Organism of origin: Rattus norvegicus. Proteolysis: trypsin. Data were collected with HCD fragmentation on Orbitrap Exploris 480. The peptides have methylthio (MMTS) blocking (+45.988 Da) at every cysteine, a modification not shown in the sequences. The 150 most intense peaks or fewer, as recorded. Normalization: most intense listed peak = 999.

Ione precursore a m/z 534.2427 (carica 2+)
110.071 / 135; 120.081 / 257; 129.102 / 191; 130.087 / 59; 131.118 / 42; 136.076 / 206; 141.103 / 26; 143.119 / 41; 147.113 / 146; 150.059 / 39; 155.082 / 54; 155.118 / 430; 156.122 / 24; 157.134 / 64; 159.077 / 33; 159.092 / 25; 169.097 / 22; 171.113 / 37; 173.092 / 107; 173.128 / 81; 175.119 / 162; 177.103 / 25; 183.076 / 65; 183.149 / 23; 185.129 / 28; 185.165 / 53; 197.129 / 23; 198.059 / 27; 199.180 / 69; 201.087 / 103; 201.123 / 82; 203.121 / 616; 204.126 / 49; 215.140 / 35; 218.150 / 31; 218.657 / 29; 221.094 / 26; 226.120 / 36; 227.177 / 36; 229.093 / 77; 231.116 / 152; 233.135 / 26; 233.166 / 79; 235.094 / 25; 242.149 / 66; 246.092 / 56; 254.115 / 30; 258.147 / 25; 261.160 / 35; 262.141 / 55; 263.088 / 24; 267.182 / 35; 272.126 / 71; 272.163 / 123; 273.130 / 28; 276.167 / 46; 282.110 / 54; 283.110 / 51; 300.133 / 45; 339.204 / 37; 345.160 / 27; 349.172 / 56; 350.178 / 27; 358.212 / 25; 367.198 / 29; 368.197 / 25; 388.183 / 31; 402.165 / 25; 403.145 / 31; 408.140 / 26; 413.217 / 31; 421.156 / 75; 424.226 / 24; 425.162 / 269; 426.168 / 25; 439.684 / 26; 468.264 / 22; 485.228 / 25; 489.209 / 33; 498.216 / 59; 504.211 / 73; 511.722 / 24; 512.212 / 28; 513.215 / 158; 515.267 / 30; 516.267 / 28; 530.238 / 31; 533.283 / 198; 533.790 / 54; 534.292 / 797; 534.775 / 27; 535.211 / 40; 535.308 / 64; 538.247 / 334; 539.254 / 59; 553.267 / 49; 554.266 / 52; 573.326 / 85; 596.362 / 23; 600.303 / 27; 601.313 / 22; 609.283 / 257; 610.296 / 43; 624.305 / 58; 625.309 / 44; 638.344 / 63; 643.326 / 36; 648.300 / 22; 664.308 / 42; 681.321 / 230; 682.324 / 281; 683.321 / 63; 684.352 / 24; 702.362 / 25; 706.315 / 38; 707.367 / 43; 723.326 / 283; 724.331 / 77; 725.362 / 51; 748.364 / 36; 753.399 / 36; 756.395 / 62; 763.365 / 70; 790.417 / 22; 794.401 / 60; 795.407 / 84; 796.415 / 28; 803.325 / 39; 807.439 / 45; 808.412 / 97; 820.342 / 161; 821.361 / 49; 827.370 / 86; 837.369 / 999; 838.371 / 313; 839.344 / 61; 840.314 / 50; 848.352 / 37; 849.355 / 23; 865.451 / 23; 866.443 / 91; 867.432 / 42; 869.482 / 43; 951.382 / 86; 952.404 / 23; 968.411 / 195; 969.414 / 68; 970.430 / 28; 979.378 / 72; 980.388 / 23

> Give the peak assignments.
175.12 is y1 | 276.17 is y2 | 425.16 is y3 | 538.25 is y4 | 609.28 is y5 | 723.33 is y6 | 837.37 is y7 | 968.41 is y8 | 231.12 is b2 | 345.16 is b3 | 530.24 is b5 | 643.33 is b6 | 408.14 is y3-17 | 820.34 is y7-17 | 951.38 is y8-17 | 513.22 is b5-17 | 203.12 is a2 | 413.22 is internal NNAI | 204.13 is a2 iso1 | 426.17 is y3 iso1 | 539.25 is y4 iso1 | 724.33 is y6 iso1 | 838.37 is y7 iso1 | 969.41 is y8 iso1

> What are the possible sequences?
VMNNAICTR (99%)
Probably mixed in: EAALGAGFSDK/2 at m/z 533.26, with 147.11 is y1 | 201.09 is b2 | 262.14 is y2 | 272.13 is b3 | 349.17 is y3 | 681.32 is y7 | 794.40 is y8